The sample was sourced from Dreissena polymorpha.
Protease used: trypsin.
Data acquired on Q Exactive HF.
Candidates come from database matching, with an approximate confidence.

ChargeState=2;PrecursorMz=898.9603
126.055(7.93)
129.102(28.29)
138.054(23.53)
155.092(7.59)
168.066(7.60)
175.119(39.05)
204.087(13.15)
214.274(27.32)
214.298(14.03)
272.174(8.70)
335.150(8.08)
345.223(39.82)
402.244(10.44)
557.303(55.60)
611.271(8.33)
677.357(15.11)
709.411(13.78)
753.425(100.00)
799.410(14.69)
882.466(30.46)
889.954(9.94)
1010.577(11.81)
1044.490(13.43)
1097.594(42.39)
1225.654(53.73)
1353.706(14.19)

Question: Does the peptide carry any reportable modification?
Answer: The answer is no.

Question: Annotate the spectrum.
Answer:
m/z 175.119: y(1)
m/z 345.223: y(3)
m/z 557.303: y(5)
m/z 611.271: b(8)-H2O
m/z 677.357: y(14)++
m/z 753.425: y(7)
m/z 882.466: y(8)
m/z 889.954: precursor-H2O++
m/z 1044.490: b(12)
m/z 1097.594: y(10)
m/z 1225.654: y(12)
m/z 1353.706: y(14)

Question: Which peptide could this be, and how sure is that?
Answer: {"LSGGEGAGASKEPVPDAVR": "high"}

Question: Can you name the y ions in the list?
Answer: y1, y3, y5, y7, y8, y10, y12 and y14.

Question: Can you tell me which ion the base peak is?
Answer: What appears at m/z 753.425 is y(7), namely the last 7 residues (PVPDAVR), charge 1+.